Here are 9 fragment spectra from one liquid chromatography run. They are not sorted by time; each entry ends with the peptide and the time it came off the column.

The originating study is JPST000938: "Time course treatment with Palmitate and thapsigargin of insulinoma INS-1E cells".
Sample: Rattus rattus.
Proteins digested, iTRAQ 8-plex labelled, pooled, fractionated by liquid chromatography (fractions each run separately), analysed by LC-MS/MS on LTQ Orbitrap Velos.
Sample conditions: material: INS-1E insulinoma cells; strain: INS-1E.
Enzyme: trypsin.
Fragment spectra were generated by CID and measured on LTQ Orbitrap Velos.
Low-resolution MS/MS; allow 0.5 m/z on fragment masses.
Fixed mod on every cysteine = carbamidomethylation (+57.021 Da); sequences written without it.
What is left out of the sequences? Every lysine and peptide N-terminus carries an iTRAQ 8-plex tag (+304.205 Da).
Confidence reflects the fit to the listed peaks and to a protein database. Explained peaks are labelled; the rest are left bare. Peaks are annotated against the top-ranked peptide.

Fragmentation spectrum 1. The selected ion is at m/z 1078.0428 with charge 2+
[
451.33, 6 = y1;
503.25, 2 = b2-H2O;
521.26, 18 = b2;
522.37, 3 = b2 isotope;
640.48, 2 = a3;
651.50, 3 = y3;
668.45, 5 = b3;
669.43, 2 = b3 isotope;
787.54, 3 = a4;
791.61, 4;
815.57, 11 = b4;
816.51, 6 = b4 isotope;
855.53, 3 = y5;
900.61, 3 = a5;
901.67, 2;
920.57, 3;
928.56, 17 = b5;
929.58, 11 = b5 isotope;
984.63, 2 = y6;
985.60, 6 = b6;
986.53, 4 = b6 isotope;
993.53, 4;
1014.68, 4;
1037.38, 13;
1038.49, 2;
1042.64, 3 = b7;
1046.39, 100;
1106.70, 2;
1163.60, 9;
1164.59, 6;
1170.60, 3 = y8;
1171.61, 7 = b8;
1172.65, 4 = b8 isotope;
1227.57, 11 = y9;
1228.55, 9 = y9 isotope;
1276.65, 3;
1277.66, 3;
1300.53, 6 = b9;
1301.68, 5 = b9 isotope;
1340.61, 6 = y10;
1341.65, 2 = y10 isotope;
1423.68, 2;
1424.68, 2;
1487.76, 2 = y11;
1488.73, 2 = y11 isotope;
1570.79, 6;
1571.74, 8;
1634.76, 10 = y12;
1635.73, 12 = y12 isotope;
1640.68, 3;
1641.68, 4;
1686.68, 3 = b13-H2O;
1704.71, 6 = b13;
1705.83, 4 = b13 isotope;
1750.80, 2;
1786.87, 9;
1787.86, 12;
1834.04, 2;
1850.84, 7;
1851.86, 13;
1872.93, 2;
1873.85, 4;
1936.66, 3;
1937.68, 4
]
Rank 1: TDFFIGGEEGM[Oxidation]AEK, 99%
tR = 62.4 min

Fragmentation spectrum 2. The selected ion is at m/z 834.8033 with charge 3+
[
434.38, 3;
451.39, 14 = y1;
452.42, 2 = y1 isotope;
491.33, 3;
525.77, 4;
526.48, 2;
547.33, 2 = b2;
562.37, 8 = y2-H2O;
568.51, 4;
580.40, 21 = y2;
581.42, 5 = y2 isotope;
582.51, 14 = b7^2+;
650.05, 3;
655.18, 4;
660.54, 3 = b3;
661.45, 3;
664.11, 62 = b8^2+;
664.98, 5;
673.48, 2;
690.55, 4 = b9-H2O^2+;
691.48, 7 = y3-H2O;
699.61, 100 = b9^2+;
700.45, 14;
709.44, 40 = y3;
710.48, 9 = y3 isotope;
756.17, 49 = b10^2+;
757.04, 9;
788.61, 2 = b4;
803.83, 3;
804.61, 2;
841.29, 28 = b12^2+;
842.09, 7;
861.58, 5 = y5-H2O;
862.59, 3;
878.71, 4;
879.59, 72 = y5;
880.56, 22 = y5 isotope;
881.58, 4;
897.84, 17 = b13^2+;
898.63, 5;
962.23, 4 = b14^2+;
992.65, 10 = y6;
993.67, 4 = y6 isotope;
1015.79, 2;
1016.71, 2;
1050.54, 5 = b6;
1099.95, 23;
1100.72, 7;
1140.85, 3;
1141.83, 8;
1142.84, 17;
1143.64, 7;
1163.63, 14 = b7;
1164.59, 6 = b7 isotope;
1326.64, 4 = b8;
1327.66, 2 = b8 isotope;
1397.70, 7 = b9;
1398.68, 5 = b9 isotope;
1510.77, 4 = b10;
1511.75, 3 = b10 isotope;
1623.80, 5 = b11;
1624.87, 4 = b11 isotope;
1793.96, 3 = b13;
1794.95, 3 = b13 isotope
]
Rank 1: ELLQM[Oxidation]DLYALLGIEEK, 99%
tR = 91.4 min

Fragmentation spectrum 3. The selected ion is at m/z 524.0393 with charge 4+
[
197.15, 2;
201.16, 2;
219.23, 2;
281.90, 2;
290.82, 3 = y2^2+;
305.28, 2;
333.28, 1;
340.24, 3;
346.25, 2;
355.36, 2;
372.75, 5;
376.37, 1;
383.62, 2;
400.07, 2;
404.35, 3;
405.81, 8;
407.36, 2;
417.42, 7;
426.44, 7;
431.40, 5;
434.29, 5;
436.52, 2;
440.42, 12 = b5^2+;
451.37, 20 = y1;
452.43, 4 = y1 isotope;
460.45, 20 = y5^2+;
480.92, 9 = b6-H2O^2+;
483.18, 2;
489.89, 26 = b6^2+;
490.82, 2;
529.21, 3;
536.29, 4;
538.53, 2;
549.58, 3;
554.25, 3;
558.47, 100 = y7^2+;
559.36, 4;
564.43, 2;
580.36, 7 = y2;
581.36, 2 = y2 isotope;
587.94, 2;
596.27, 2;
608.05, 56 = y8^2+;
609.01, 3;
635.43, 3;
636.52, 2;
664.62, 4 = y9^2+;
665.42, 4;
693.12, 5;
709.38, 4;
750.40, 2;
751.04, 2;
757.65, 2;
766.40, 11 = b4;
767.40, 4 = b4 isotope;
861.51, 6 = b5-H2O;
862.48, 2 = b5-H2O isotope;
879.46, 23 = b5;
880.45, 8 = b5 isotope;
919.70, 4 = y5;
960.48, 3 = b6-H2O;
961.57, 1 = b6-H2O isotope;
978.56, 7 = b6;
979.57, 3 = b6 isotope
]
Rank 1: ECDGIVPVPLEEK, 99%
tR = 63.4 min

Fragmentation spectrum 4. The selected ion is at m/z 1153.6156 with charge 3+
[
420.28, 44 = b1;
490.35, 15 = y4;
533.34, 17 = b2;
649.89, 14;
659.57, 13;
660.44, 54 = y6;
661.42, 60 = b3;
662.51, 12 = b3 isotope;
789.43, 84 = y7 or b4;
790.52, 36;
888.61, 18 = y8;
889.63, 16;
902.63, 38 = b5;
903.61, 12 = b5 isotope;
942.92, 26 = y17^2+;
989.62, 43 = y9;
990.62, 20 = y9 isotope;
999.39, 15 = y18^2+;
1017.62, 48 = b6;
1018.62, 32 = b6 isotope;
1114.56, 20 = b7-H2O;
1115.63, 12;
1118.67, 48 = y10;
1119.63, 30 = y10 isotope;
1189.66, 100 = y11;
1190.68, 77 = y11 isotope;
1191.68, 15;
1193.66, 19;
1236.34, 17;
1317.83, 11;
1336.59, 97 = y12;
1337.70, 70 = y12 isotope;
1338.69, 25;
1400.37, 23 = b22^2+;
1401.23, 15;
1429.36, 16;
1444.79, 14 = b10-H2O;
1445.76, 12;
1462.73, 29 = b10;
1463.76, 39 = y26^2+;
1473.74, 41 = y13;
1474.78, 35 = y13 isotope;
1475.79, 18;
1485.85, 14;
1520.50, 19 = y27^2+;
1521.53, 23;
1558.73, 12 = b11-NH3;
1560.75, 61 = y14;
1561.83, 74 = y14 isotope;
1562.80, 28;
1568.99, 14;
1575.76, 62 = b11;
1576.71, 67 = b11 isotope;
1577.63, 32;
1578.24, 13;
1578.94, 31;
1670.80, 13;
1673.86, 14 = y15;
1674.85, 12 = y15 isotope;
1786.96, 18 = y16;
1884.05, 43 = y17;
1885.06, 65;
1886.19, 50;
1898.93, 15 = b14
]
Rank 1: DLQQLDDTTQLPLLSHFAETVEGLTTIR, 99%
tR = 95.7 min

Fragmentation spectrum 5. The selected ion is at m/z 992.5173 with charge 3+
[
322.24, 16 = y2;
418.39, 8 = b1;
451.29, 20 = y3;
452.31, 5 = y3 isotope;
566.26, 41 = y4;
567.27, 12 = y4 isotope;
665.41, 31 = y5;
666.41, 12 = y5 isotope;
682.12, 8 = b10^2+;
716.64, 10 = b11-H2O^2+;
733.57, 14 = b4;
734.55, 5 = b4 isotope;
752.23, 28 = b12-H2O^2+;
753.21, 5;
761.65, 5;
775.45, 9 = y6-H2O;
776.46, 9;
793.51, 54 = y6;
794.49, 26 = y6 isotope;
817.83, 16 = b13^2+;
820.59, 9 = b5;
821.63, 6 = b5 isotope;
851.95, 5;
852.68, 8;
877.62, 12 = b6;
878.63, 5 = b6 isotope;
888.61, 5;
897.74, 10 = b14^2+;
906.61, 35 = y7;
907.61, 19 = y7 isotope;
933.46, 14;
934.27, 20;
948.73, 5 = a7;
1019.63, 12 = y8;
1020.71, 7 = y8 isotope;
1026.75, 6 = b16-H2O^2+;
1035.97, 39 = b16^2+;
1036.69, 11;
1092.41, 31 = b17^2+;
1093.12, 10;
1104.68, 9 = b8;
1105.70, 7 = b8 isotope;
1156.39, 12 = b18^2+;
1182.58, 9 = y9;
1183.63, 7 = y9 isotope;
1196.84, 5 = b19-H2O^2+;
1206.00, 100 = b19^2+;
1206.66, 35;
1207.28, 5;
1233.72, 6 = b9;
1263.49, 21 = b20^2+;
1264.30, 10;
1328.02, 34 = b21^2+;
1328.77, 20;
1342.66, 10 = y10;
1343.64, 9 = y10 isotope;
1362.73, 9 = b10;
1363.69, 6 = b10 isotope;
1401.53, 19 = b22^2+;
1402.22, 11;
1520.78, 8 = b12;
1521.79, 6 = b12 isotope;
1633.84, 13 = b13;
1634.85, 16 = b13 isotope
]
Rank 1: LTTLSGVQEESALCYLLQVDEFR, 99%
tR = 91.4 min

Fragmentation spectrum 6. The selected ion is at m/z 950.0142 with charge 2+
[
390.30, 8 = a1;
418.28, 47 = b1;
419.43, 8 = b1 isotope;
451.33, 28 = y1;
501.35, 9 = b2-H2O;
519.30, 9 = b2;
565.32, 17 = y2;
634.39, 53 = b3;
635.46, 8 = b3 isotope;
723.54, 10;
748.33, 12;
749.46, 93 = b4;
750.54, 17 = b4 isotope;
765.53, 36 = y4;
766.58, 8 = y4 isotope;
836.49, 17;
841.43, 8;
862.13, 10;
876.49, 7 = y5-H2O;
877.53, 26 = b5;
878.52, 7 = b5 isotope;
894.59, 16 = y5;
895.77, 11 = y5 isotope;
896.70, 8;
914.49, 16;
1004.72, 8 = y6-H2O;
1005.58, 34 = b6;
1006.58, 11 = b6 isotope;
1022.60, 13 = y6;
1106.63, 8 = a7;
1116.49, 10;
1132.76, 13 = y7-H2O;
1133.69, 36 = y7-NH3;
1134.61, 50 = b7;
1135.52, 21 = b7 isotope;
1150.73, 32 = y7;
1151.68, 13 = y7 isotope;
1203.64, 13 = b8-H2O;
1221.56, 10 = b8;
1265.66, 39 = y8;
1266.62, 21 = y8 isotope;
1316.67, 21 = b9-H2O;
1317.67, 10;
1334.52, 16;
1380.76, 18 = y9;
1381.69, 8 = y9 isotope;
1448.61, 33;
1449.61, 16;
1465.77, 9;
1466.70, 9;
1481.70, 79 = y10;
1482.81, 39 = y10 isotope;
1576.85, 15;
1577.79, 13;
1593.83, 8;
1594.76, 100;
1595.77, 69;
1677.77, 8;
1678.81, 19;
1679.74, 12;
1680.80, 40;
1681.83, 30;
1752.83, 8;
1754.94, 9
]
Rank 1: ITDDQQESLNK, 99%
tR = 40.6 min

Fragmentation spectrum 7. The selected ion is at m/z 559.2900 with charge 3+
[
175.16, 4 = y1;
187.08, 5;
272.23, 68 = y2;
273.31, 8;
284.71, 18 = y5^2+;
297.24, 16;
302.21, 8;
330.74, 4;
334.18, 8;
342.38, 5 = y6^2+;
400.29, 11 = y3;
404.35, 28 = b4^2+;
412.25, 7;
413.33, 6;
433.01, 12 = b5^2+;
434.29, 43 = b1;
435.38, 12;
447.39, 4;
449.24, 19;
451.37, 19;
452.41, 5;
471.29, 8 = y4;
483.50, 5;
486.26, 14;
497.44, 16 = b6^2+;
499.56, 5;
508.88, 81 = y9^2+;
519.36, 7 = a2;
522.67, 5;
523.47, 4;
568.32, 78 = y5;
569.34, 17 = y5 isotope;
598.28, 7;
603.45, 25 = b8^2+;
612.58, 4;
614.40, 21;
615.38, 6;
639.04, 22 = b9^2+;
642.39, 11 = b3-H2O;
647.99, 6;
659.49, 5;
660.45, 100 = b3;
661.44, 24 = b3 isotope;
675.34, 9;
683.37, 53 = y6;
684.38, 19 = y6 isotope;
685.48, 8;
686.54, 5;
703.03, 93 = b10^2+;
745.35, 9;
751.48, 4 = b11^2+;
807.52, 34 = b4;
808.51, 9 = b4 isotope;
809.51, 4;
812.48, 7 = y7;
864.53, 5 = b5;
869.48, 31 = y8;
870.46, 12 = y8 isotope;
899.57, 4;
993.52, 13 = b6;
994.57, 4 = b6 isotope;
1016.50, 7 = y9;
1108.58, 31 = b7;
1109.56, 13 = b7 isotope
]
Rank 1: ELIM[Oxidation]GEDPAQPR, 99%
tR = 45.8 min

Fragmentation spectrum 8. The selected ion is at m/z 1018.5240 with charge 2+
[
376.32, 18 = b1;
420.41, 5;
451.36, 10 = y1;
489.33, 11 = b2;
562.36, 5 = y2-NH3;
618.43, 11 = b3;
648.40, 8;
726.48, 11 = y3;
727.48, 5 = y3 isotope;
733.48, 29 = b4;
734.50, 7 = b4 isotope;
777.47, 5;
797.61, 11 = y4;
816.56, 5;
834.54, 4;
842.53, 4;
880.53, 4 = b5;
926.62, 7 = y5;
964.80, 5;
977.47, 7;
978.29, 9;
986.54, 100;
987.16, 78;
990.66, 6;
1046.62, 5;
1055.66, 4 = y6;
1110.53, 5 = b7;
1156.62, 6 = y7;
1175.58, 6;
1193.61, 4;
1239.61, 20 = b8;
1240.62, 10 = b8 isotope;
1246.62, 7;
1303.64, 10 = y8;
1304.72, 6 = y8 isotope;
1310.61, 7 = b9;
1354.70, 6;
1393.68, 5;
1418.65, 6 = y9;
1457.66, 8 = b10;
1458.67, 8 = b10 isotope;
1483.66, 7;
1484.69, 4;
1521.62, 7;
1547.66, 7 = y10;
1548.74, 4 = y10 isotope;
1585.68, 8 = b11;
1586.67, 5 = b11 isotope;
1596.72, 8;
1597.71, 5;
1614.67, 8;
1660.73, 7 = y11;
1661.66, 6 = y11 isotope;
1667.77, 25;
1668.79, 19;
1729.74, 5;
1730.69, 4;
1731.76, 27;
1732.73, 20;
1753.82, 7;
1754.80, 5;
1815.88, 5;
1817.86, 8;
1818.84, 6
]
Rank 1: AIEDM[Oxidation]TEEAFQK, 99%
tR = 56.7 min

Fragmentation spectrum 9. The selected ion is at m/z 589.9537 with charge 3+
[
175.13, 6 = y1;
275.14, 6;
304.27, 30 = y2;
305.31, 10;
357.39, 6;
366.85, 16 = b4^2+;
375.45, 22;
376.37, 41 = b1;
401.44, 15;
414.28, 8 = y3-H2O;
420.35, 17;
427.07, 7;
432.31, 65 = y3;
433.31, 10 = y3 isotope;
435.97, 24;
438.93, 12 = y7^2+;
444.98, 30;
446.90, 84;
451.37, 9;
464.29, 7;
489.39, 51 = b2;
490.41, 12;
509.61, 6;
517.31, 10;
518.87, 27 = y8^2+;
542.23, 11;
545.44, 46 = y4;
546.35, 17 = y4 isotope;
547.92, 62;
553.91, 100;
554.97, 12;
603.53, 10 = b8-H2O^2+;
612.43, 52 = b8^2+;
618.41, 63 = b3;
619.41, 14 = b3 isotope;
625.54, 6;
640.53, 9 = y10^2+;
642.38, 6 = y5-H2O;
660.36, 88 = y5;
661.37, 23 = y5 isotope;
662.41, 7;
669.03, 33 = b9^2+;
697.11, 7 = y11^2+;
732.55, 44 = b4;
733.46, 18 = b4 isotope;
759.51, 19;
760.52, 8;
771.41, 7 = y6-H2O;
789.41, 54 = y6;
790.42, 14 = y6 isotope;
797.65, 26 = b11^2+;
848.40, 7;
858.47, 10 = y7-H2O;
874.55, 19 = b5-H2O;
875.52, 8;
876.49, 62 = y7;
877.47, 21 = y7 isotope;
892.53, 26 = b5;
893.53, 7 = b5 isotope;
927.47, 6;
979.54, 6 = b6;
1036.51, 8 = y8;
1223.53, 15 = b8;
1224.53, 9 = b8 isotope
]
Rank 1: ALENCSEDLQER, 99%
tR = 44.0 min